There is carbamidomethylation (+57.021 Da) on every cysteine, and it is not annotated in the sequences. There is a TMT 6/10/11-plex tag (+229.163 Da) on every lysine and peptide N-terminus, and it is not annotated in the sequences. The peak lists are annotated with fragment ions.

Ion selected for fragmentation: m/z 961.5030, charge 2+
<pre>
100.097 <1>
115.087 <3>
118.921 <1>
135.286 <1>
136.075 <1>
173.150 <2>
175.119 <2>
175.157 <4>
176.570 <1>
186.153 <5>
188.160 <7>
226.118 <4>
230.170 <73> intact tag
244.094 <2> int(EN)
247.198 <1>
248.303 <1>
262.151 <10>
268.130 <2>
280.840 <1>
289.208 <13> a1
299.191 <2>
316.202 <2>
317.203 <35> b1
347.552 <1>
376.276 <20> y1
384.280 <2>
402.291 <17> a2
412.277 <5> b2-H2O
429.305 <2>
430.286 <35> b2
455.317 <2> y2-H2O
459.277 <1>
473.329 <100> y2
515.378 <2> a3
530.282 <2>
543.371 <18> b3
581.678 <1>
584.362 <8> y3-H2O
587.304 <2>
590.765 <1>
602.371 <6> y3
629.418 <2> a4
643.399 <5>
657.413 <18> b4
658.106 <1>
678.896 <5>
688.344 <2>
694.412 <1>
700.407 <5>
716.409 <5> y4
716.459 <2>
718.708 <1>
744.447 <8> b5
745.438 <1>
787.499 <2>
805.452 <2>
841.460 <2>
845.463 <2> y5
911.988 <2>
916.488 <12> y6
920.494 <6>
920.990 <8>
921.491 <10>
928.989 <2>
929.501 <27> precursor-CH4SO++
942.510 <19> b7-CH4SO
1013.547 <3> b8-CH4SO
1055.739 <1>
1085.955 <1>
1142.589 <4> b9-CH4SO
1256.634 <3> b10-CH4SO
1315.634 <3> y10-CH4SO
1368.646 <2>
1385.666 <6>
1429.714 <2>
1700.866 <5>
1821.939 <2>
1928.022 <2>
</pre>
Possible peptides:
- SILNSM(ox)DAENEPK (confidence 0.99)
Modified residues: oxidation on M6; Chemical formula: C75[13C]8H138N18[15N]2O29S; Calculated monoisotopic mass: 1920.9868 Da; Intensity explained: 76%; Bonds covered: 11 of 12; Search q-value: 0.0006; Protein match: Ubiquitin-protein ligase E3B (Ube3b, Q9ES34); Protein positions: 102-114; Species: Mus musculus; Observed mass: 1920.991 Da

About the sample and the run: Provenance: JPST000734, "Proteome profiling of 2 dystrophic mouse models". The sample was sourced from Mus musculus. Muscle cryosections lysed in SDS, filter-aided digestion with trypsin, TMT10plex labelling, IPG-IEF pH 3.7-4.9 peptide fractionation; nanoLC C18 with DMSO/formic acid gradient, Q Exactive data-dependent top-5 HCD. Recorded for this sample: strain: C57BL/6 background; material: tibialis anterior muscle; health: mixed: healthy and Duchenne muscular dystrophy models; time: 16 weeks of age; multiplexed genotypes: wild type, mdx, mdx52 (3 mice each); fraction: IEF fraction 31. The sample was digested using trypsin. The instrument was Q Exactive, and the fragmentation method was HCD.